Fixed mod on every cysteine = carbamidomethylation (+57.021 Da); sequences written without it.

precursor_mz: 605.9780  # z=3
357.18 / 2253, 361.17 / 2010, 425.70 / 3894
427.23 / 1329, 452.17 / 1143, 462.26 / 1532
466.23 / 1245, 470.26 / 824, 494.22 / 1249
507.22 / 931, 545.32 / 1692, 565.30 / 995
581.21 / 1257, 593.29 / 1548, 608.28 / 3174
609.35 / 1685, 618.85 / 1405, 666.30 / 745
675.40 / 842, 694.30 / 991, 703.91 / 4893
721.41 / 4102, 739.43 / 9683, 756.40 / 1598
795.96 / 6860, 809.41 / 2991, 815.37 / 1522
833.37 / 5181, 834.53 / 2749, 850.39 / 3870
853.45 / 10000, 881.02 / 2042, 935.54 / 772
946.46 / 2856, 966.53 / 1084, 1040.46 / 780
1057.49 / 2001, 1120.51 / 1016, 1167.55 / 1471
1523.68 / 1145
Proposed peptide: LGVAEVQELPFFDTVK plus an aluminium ion in place of three protons (+23.958 Da), site not determined
Assignment confidence: 0.40
Marked peaks:
ion	m/z
VQE internal	357.18
y7++	427.23
AE[+23.9581]VQ internal	452.17
y4	462.26
a5	466.23
VQEL internal	470.26
b5	494.22
a6	565.30
b6	593.29
PFFDT internal	608.28
y6	756.40
b8-NH3	833.37
b8	850.39
y7	853.45
b9-NH3	946.46
y8	966.53

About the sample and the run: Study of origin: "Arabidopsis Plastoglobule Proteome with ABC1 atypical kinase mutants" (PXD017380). The sample comes from Arabidopsis thaliana. Sample details: strain: Col-0; time: 2.5 weeks growth; medium: soil, 16 hour photoperiod. Protein digestion was performed with trypsin. The spectra were recorded on Q Exactive.